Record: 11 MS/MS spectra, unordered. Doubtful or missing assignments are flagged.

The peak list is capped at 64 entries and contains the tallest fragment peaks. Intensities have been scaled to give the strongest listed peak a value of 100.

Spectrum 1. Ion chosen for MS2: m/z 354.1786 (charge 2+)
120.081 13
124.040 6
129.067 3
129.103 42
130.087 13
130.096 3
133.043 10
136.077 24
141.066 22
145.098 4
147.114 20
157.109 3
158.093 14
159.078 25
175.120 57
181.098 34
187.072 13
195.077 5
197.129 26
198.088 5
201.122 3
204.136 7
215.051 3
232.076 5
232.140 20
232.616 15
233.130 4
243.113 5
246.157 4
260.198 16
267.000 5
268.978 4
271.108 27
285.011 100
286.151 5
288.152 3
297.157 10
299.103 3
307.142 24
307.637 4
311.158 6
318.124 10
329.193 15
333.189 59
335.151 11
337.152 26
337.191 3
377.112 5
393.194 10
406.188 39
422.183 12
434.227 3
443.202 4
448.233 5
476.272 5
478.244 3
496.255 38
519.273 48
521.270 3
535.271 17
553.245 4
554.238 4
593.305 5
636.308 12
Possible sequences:
1) ASGYPGR, tentative, 60%
Observed mass: 706.343 Da
Matched peaks: 175.120 = y1, 159.078 = b2, 136.077 = imm(Y), 141.066 = b2-H2O, 232.140 = y2, 329.193 = y3, 158.093 = y1-NH3, 636.308 = y6, 198.088 = b3-H2O, 157.109 = y1-H2O

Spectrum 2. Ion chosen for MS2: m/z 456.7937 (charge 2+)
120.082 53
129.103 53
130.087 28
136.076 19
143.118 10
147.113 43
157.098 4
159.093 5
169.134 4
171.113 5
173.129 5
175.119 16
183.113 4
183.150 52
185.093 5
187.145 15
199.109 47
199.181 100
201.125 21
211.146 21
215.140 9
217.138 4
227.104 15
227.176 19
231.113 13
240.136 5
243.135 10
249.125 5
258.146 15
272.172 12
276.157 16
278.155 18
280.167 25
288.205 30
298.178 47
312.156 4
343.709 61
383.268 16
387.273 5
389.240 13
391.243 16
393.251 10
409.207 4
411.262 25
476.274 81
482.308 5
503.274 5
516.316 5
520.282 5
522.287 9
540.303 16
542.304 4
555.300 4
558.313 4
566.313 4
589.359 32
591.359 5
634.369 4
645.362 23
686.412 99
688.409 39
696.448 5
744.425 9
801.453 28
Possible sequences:
1) LLPISLEK, fairly confident, 95%
Chemical formula: C43H77N9O12; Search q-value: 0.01; Observed mass: 911.573 Da
Matched peaks: 199.181 = a2, 686.412 = y6, 476.274 = y4, 343.709 = y6^2, 129.103 = y1-H2O, 183.150 = int LP-CO, 298.178 = int PIS, 147.113 = y1, 589.359 = y5, 130.087 = y1-NH3, 411.262 = int LPIS, 280.167 = int PIS-H2O, 211.146 = int LP, 201.125 = int IS, 227.176 = b2, 540.303 = int PISLE, 276.157 = y2, 391.243 = y7-H2O^2, 258.146 = y2-H2O, 389.240 = y3, 243.135 = int LE, 215.140 = int LE-CO, 173.129 = int IS-CO, 183.113 = int IS-H2O

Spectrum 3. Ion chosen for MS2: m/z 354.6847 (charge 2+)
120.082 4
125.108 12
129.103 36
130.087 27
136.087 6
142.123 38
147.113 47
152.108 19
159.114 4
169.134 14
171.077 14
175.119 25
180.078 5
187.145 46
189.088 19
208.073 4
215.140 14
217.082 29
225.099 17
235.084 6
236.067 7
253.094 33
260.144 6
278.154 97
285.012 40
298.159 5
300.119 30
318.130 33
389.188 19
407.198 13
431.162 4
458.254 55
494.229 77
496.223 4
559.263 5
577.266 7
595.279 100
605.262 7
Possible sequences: unknown
Observed mass: 707.355 Da

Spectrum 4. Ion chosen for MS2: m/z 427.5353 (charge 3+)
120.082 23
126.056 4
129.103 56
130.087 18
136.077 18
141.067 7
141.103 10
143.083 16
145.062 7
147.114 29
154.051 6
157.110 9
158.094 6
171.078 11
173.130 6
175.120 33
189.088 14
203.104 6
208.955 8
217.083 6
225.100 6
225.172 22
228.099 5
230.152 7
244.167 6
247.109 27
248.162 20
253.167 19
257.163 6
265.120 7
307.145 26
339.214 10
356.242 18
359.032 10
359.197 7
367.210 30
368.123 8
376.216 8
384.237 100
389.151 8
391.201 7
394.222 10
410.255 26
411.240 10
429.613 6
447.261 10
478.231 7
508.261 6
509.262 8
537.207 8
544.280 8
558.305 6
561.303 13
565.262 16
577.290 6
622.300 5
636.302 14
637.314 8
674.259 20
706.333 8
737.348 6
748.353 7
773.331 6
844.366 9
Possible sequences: unassigned
Observed mass: 1279.584 Da

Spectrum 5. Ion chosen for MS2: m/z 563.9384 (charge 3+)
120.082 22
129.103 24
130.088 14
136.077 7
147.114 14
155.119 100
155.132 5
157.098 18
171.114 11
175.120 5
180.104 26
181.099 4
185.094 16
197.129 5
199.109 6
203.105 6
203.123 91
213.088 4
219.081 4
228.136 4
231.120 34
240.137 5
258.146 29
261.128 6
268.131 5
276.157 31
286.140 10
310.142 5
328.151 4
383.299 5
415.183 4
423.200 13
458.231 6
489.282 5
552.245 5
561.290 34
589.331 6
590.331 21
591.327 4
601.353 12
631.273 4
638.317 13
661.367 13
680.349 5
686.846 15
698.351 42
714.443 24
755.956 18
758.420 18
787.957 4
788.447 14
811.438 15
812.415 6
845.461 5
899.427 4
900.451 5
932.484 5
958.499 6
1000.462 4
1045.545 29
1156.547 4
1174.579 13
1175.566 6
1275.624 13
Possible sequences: no confident match
Observed mass: 1688.793 Da

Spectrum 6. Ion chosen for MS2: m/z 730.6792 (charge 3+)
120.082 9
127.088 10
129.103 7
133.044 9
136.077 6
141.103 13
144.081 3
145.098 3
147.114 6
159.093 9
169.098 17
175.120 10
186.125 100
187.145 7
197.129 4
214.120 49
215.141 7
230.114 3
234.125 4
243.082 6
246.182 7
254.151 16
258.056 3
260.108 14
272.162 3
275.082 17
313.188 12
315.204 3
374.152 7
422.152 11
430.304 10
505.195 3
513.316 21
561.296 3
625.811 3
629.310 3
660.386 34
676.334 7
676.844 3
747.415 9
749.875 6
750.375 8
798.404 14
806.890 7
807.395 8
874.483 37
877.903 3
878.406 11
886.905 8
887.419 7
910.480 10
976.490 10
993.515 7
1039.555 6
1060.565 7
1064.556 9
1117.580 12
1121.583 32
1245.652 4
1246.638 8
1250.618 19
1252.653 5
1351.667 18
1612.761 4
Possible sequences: none found
Observed mass: 2189.016 Da

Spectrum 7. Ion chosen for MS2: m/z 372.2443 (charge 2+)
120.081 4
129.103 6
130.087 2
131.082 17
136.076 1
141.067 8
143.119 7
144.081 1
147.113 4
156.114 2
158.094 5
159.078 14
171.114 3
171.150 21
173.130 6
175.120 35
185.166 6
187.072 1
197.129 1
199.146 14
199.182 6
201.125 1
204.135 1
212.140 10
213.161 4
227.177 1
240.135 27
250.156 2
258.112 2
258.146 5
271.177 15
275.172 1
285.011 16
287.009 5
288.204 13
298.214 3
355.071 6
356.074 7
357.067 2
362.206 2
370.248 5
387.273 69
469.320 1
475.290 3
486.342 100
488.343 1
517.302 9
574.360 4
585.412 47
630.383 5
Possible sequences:
1) GTVVVIR, fairly confident, 85%
Chemical formula: C33H62N10O9; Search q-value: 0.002; Observed mass: 742.474 Da
Matched peaks: 486.342 = y4, 387.273 = y3, 585.412 = y5, 175.120 = y1, 240.135 = b3-H2O, 171.150 = int VV-CO, 131.082 = a2, 271.177 = y2-NH3, 159.078 = b2, 199.146 = int VV, 288.204 = y2, 141.067 = b2-H2O, 185.166 = int VI-CO, 173.130 = int TV-CO, 370.248 = y3-NH3, 258.146 = b3, 158.094 = y1-NH3, 213.161 = int VI, 298.214 = int VVV, 469.320 = y4-NH3, 201.125 = int TV

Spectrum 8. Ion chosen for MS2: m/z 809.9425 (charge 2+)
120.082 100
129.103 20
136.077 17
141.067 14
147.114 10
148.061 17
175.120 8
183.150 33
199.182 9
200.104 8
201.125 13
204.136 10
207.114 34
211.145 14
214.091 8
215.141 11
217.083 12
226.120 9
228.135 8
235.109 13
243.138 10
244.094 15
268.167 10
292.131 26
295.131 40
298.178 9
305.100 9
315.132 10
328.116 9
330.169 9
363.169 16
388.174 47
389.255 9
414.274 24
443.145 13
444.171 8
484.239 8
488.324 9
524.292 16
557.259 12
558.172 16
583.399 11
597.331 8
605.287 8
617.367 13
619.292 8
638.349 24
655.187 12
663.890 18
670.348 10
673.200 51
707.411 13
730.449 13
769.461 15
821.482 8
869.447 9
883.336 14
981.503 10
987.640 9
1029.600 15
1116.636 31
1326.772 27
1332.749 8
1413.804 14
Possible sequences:
1) GTQPGLMIYMLPLGK, tentative, 45%
Observed mass: 1617.870 Da
Matched peaks: 414.274 = y4, 129.103 = y1-H2O, 136.077 = imm(Y), 141.067 = b2-H2O, 204.136 = y2, 147.114 = y1, 1332.749 = y12

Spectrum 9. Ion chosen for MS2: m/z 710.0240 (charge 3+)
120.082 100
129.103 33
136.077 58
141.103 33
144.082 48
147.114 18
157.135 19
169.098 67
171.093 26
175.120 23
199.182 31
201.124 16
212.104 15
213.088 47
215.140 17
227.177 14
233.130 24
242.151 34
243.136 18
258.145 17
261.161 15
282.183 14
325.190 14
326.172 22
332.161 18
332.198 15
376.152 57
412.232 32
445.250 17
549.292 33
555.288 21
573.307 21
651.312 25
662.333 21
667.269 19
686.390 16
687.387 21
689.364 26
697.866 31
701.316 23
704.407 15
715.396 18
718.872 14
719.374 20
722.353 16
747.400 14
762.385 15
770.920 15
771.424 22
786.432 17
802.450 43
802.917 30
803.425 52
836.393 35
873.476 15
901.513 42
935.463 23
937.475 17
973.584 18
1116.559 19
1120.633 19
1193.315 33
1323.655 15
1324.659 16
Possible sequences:
1) QNLSATFVNAFVNAGFGQDK, fairly confident, 85%
Chemical formula: C95H142N26O30; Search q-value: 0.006; Observed mass: 2127.050 Da
Matched peaks: 120.082 = imm(F), 836.393 = y8, 129.103 = y1-H2O, 651.312 = y6, 935.463 = y9, 147.114 = y1, 722.353 = y7, 762.385 = b7

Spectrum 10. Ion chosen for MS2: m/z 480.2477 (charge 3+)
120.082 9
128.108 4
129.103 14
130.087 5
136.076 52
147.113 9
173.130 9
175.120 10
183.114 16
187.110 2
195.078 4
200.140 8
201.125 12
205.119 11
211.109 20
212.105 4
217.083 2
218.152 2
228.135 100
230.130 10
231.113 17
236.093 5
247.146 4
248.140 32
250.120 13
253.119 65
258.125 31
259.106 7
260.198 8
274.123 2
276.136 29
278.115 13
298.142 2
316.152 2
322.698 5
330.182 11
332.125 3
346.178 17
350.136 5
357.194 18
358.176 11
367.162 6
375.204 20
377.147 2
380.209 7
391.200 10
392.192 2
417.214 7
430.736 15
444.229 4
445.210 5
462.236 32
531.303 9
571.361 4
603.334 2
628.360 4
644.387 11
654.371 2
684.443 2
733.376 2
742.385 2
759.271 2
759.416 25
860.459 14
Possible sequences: unknown
Observed mass: 1437.721 Da

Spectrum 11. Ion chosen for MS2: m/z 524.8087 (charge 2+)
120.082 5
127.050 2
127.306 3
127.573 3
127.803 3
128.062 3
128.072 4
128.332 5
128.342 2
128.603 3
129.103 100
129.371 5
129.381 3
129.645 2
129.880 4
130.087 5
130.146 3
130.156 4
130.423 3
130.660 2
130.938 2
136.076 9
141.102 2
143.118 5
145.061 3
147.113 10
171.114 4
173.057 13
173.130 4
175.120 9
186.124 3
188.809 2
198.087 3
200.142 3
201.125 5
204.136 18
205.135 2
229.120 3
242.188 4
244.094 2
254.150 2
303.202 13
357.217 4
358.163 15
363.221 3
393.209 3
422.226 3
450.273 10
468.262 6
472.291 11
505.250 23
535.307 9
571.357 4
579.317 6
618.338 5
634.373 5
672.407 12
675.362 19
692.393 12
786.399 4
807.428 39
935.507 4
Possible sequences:
1) LKDIEFVGK, confident, 99%
Chemical formula: C49H81N11O14; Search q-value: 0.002; Protein match: Obg-like ATPase 1 (YchF1, Q9SA73); Observed mass: 1047.603 Da
Matched peaks: 129.103 = y1-H2O, 807.428 = y7, 675.362 = y6-NH3, 204.136 = y2, 358.163 = int DIE, 303.202 = y3, 692.393 = y6, 450.273 = y4, 147.113 = y1, 468.262 = y8^2, 579.317 = y5, 130.087 = y1-NH3, 120.082 = imm(F), 935.507 = y8, 357.217 = b3, 242.188 = b2, 186.124 = y2-H2O

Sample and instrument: This sample is of Arabidopsis thaliana origin. Soluble protein extracts from 6-day-old seedlings grown on plates with or without the plastid translation inhibitor lincomycin were analysed by DDA proteomics to find chloroplast transit peptide fragments. Wild type and gun1 mutants were compared; the runs here are wild type (Col-0) only. Enzyme: trypsin. The experiment used Q Exactive as its mass spectrometer.